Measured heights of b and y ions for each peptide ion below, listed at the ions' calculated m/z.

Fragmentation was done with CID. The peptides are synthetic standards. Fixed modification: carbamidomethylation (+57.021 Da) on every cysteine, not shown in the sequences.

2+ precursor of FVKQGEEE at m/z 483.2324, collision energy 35
148.060 | 0.05 [y1+]
247.144 | 0.28 [b2+]
277.103 | 0.03 [y2+]
375.239 | 0.03 [b3+]
406.146 | 0.02 [y3+]
409.698 | 0.08 [y7++]
463.167 | 0.02 [y4+]
503.298 | 0.04 [b4+]
591.226 | 0.10 [y5+]
689.362 | 0.09 [b6+]
719.321 | 1.00 [y6+]
818.389 | 0.19 [y7+]

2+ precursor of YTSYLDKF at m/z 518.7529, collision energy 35
166.086 | 0.16 [y1+]
265.118 | 0.33 [b2+]
294.181 | 0.07 [y2+]
352.150 | 0.02 [b3+]
386.697 | 0.02 [y6++]
409.208 | 0.12 [y3+]
436.213 | 0.17 [b7++]
437.221 | 0.02 [y7++]
522.292 | 0.01 [y4+]
628.298 | 0.04 [b5+]
685.356 | 0.11 [y5+]
743.325 | 0.08 [b6+]
772.388 | 1.00 [y6+]
871.420 | 0.28 [b7+]
873.435 | 0.10 [y7+]

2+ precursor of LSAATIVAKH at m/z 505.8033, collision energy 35
156.077 | 0.40 [y1+]
201.123 | 0.16 [b2+]
272.160 | 0.10 [b3+]
284.172 | 0.10 [y2+]
334.708 | 0.08 [y6++]
343.198 | 0.13 [b4+]
355.209 | 0.24 [y3+]
370.227 | 0.10 [y7++]
405.745 | 1.00 [y8++]
428.269 | 0.05 [b9++]
444.245 | 0.10 [b5+]
449.261 | 0.57 [y9++]
454.277 | 0.58 [y4+]
557.329 | 0.11 [b6+]
567.361 | 0.49 [y5+]
656.398 | 0.12 [b7+]
668.409 | 0.76 [y6+]
727.435 | 0.15 [b8+]
739.446 | 0.39 [y7+]
810.483 | 0.44 [y8+]
855.530 | 0.24 [b9+]
897.515 | 0.14 [y9+]

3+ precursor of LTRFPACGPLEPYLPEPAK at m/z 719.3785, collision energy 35
315.203 | 0.04 [y3+]
371.240 | 0.01 [b3+]
452.229 | 0.02 [b8++]
457.753 | 0.25 [y8++]
500.755 | 0.04 [b9++]
518.309 | 0.02 [b4+]
522.274 | 0.02 [y9++]
541.298 | 0.12 [y5+]
557.297 | 0.13 [b10++]
578.816 | 0.03 [y10++]
621.819 | 1.00 [b11++]
627.342 | 0.08 [y11++]
654.382 | 0.03 [y6+]
655.853 | 0.07 [y12++]
670.345 | 0.05 [b12++]
686.398 | 0.05 [b6+]
735.869 | 0.02 [y13++]
751.877 | 0.03 [b13++]
808.419 | 0.15 [b14++]
817.445 | 0.03 [y7+]
819.913 | 0.01 [y15++]
846.429 | 0.05 [b7+]
893.448 | 0.02 [y16++]
903.451 | 0.05 [b8+]
914.498 | 0.57 [y8+]
921.466 | 0.07 [b16++]
971.498 | 0.07 [y17++]
1005.511 | 0.02 [b18++]
1043.541 | 0.08 [y9+]
1113.587 | 0.03 [b10+]
1156.625 | 0.02 [y10+]
1242.630 | 0.08 [b11+]